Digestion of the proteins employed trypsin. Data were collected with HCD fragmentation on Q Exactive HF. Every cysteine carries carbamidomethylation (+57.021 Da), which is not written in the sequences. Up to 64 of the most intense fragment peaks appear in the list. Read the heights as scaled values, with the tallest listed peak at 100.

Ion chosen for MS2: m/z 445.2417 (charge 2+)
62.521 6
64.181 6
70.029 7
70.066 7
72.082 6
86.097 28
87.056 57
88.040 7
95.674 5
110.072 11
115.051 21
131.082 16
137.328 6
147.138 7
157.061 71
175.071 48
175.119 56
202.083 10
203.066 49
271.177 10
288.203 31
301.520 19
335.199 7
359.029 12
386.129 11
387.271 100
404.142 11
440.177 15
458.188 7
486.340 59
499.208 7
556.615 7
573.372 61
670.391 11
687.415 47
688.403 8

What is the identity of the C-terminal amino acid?
R, that is, arginine.

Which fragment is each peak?
mz,ion
175.119,y(1)
288.203,y(2)
387.271,y(3)
486.340,y(4)
573.372,y(5)
687.415,y(6)
203.066,b(2)
404.142,b(4)
271.177,y(2)-NH3
670.391,y(6)-NH3
386.129,b(4)-H2O
175.071,a(2)
202.083,internal NS
72.082,Imm-V
86.097,Imm-L/I
87.056,Imm-N
88.040,Imm-D

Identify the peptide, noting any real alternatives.
1) SDNSVVLR (0.99)

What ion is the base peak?
m/z 387.271 corresponds to y(3), i.e. the last 3 residues (VLR), charge 1+.

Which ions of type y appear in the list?
y1, y2, y3, y4, y5 and y6.